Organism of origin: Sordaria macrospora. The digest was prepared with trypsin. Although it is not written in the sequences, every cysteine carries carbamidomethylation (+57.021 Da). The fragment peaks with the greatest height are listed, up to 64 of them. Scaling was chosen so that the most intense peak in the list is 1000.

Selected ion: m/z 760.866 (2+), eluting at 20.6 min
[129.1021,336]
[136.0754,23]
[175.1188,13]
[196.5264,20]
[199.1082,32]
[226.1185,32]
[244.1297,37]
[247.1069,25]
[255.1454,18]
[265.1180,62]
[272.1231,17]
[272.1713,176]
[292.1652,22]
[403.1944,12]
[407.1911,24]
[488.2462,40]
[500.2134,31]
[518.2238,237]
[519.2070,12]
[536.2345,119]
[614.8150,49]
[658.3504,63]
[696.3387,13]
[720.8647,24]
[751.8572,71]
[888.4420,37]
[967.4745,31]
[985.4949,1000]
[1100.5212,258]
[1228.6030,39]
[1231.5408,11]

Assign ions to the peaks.
136.08	Y immonium
175.12	y1
244.13	int KD
255.15	y2-NH3
265.12	a2
272.17	y2
292.17	int YK
403.19	b3-H2O
407.19	int YKD
488.25	y4
518.22	b4-H2O
519.21	b4-NH3
536.23	b4
614.82	y11 2+
658.35	y6
696.34	y12 2+
751.86	p-H2O 2+
888.44	y8
967.47	y9-H2O
985.49	y9
1100.52	y10
1231.54	b11-H2O

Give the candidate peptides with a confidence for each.
- EYKDPETGLSEPR: confident, 99%

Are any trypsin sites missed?
Yes, 1; the enzyme did not cut after K3.

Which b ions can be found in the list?
b4.